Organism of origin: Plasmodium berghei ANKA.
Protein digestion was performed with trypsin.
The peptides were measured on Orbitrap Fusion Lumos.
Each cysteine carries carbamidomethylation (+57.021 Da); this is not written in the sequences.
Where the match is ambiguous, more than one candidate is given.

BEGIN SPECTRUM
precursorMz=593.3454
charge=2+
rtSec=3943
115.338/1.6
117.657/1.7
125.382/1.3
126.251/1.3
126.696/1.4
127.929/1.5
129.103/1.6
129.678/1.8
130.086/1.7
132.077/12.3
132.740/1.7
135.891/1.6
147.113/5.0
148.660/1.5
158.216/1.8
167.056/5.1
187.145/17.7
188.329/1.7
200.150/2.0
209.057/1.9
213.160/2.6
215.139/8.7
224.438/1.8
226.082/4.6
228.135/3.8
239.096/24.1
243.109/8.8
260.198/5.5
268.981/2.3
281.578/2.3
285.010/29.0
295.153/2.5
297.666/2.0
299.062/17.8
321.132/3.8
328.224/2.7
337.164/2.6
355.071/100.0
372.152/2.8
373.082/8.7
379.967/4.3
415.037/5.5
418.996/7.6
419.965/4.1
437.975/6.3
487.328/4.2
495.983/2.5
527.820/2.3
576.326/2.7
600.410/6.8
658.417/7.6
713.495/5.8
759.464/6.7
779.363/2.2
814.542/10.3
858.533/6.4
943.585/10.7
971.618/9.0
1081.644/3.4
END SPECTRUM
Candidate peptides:
1) NQETLLNILK, probability 0.99
Molecular formula: C52H92N14O17
Calculated mass: 1184.6765 Da
Mass error: -0.2 ppm
Explained intensity: 16%
Backbone bonds with an ion: 7 of 9
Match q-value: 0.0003
From protein: Origin recognition complex subunit 3 N-terminal domain-containing protein (PBANKA_0513900, A0A509AGM7)
Location: 908-917
Taxon: Plasmodium berghei
Measured neutral mass: 1184.676 Da
Stretches of unproven order: N1-Q2, N7-I8
Peak labels:
129.103: y1-H2O+
130.086: y1-NH3+
147.113: y1+
226.082: b2-NH3+
243.109: b2+
260.198: y2+
372.152: b3+
487.328: y4+
600.410: y5+
713.495: y6+
814.542: y7+
943.585: y8+